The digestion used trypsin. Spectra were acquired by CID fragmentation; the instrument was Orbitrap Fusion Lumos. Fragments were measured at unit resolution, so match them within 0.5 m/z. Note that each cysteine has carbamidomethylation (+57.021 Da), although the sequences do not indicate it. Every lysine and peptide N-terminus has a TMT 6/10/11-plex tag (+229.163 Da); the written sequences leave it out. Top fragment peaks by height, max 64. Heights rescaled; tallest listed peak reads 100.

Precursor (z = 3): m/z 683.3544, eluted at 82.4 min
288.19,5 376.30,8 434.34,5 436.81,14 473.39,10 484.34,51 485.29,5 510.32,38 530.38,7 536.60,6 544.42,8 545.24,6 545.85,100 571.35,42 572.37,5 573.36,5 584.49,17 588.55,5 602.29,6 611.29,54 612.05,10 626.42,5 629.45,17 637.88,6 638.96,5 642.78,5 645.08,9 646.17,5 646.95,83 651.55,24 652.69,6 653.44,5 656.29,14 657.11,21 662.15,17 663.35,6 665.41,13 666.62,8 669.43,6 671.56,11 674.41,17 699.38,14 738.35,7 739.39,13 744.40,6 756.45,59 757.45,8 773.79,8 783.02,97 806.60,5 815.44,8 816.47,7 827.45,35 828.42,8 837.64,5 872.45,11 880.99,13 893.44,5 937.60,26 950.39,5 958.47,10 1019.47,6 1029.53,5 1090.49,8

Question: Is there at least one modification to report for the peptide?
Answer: Yes, the peptide bears oxidation on M9.

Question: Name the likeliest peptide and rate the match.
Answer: SAAAVDAGM(ox)AMAGQSPVLR
Probability correct: 0.99

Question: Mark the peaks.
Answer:
288.19  y2
484.34  y4
571.35  y5
699.38  y6
756.45  y7
827.45  y8
958.47  y9
1029.53  y10
530.38  b4
629.45  b5
744.40  b6
815.44  b7
872.45  b8
436.81  b8^2+
1019.47  b9
510.32  b9^2+
1090.49  b10
545.85  b10^2+
611.29  b11^2+
646.95  b12^2+
783.02  b15^2+
880.99  b17^2+
937.60  b18^2+
738.35  y7-H2O
602.29  b11-H2O^2+
637.88  b12-H2O^2+
739.39  b14^2+ or y7-NH3
485.29  y4 M+1
572.37  y5 M+1
757.45  y7 M+1
828.42  y8 M+1

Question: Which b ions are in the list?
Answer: b4, b5, b6, b7, b8, b9, b10, b11, b12, b15, b17 and b18.

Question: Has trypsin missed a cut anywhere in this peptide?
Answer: None.

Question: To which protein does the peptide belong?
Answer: Polypyrimidine tract-binding protein 1 (PTBP1, P26599), residues 167 to 185.

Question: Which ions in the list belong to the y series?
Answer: y2, y4, y5, y6, y7, y8, y9 and y10.